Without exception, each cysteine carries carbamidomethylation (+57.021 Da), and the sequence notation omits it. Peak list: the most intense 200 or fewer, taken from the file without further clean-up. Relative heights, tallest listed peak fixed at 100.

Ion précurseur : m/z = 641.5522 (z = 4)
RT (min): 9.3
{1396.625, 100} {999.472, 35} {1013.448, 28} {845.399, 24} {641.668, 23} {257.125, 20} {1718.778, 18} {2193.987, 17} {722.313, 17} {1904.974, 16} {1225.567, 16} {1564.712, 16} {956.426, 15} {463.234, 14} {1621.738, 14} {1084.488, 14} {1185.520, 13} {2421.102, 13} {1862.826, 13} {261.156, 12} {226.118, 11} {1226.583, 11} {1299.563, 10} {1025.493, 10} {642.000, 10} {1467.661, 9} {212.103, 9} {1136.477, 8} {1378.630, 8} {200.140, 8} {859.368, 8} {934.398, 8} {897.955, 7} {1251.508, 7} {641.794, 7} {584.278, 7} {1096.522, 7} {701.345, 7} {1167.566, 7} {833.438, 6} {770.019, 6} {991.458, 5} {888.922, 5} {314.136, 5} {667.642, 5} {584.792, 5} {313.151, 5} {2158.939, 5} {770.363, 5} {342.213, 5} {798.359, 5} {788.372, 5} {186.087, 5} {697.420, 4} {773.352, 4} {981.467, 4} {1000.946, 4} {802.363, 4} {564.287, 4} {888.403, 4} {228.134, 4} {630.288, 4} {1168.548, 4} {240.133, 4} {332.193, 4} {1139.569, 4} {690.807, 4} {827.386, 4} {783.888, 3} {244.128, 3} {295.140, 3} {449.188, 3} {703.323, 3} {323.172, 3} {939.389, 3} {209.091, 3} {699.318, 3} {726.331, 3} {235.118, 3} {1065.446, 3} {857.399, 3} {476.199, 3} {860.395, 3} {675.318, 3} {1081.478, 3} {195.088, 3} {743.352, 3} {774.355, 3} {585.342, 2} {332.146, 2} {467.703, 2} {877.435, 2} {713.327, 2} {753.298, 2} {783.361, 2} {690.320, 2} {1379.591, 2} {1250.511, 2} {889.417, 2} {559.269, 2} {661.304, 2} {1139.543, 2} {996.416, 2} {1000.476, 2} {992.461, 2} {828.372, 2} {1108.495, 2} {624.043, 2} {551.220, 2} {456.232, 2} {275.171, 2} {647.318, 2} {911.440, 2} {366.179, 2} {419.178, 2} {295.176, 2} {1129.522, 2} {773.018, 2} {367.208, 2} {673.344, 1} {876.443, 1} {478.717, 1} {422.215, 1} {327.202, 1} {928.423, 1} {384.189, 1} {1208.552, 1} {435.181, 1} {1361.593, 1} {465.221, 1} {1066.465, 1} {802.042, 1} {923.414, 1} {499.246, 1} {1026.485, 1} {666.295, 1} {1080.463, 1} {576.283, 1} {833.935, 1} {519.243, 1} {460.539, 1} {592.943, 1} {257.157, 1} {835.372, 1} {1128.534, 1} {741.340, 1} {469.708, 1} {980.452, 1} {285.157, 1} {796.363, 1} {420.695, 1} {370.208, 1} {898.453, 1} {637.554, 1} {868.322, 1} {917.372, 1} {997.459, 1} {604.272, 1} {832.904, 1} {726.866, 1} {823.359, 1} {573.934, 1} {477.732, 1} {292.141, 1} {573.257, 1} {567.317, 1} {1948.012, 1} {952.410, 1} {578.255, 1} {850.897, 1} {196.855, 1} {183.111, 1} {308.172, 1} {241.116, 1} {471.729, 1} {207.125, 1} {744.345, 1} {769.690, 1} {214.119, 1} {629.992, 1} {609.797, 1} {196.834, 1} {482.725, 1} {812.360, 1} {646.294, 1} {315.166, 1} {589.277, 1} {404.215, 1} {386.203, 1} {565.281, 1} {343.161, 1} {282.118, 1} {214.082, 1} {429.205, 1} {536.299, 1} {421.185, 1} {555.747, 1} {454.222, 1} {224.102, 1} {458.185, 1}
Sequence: AANLGHHSGPGPAPNTAGPHGSDMANK
Match confidence: 99%
Formula: C106H163N37O36S; Share of listed intensity explained: 62%; Stretches of unproven order: G5-H6, G21-S22, N26-K27
Fragment ions: 261.156 [y(2)], 332.193 [y(3)], 463.234 [y(4)], 578.255 [y(5)], 722.313 [y(7)], 859.368 [y(8)], 956.426 [y(9)], 478.717 [y(9) 2+], 1013.448 [y(10)], 1084.488 [y(11)], 1185.520 [y(12)], 1299.563 [y(13)], 1396.625 [y(14)], 1467.661 [y(15)], 1564.712 [y(16)], 1621.738 [y(17)], 1718.778 [y(18)], 888.403 [y(19) 2+], 1862.826 [y(20)], 2193.987 [y(23)], 769.690 [y(24) 3+], 2421.102 [y(25)], 257.125 [b(3)], 370.208 [b(4)], 564.287 [b(6)], 701.345 [b(7)], 788.372 [b(8)], 845.399 [b(9)], 471.729 [b(10) 2+], 999.472 [b(11)], 1096.522 [b(12)], 366.179 [b(12) 3+], 1167.566 [b(13)], 584.278 [b(13) 2+], 422.215 [b(14) 3+], 244.128 [y(2)-NH3], 315.166 [y(3)-NH3], 421.185 [y(8)-H2O 2+], 939.389 [y(9)-NH3], 469.708 [y(9)-H2O 2+], 996.416 [y(10)-NH3], 1066.465 [y(11)-H2O], 1378.630 [y(14)-H2O], 1379.591 [y(14)-NH3], 802.363 [y(17)-H2O 2+], 850.897 [y(18)-H2O 2+], 923.414 [y(20)-NH3 2+], 991.458 [y(21)-H2O 2+], 827.386 [b(9)-H2O], 828.372 [b(9)-NH3], 981.467 [b(11)-H2O], 342.213 [a(4)], 1139.569 [a(13)], 186.087 [AN internal], 195.088 [GH internal], 200.140 [NL-CO internal], 207.125 [PH-CO internal], 212.103 [PN internal], 226.118 [GPA internal], 228.134 [NL internal], 235.118 [PH internal], 282.118 [HSG internal], 285.157 [NLG internal], 292.141 [GPH internal], 295.140 [PNT-H2O internal], 308.172 [LGH internal], 313.151 [PNT internal], 323.172 [PGPA internal], 332.146 [GHH internal], 384.189 [APNT internal], 419.178 [GHHS internal], 1000.476 [b(11) 13C]
Looks chimeric with: KEVNILPHDTQKDEQK [z=3] - 275.171 [y(2)], 404.215 [y(3)], 519.243 [y(4)], 697.420 [b(6)], 876.443 [y(7)]

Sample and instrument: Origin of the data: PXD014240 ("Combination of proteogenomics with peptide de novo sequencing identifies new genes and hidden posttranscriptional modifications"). This sample is of Sordaria macrospora origin. Digested with trypsin.